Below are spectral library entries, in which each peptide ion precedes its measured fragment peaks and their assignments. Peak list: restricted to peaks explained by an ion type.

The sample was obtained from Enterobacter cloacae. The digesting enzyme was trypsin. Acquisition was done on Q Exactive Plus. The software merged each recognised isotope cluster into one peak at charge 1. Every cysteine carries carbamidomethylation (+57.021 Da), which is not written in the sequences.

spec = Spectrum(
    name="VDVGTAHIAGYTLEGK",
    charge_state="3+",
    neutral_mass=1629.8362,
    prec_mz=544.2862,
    ms2=[
    (129.103, 46.1, "y_1-H2O"),
    (130.087, 15.9, "y_1-NH3"),
    (136.076, 32.9, "imm(Y)"),
    (147.113, 25.1, "y_1"),
    (187.108, 66.4, "a_2"),
    (204.135, 56.5, "y_2"),
    (215.103, 71.7, "b_2"),
    (215.138, 15.2, "internal TL"),
    (315.167, 23.3, "y_3-H2O"),
    (333.177, 22.7, "y_3"),
    (367.172, 16.5, "internal GTAH"),
    (547.309, 15.5, "y_5"),
    (766.392, 32.8, "y_15²⁺"),
    (838.432, 100.0, "y_8"),
    (951.518, 53.7, "y_9"),
    (1088.582, 26.4, "y_10"),
    (1159.624, 22.9, "y_11"),
    (1317.687, 69.7, "y_13"),
    (1416.752, 64.7, "y_14"),
    (1513.770, 23.0, "y_15-H2O")
]
)
Confidence in the match: 0.99

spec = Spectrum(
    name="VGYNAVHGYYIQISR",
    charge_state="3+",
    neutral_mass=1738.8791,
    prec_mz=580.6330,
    ms2=[
    (129.103, 21.0, "a_2"),
    (136.076, 63.5, "imm(Y)"),
    (157.097, 7.0, "b_2"),
    (175.119, 31.0, "y_1"),
    (262.151, 6.7, "y_2"),
    (335.137, 7.9, "internal GYN"),
    (406.173, 11.3, "internal GYNA"),
    (503.296, 18.6, "y_4"),
    (616.380, 12.0, "y_5"),
    (779.445, 13.2, "y_6"),
    (942.509, 11.8, "y_7"),
    (999.527, 66.4, "y_8"),
    (1136.588, 100.0, "y_9"),
    (1640.821, 46.5, "y_14")
]
)
Confidence in the match: 0.99

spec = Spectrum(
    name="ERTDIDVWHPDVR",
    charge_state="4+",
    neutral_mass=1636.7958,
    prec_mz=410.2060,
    ms2=[
    (159.092, 27.0, "imm(W)"),
    (175.119, 21.8, "y_1"),
    (201.124, 10.1, "internal DI-CO"),
    (229.118, 8.8, "internal DI"),
    (257.161, 5.9, "y_2-NH3"),
    (274.188, 100.0, "y_2"),
    (324.147, 21.1, "internal WH"),
    (369.192, 8.0, "b_3-H2O"),
    (484.217, 39.1, "b_4-H2O"),
    (486.269, 65.5, "y_4"),
    (502.227, 98.4, "b_4"),
    (623.329, 51.5, "y_5"),
    (730.338, 10.0, "b_6"),
    (792.381, 8.1, "y_6-NH3"),
    (809.409, 30.0, "y_6"),
    (1023.501, 12.7, "y_8")
]
)
Confidence in the match: 0.99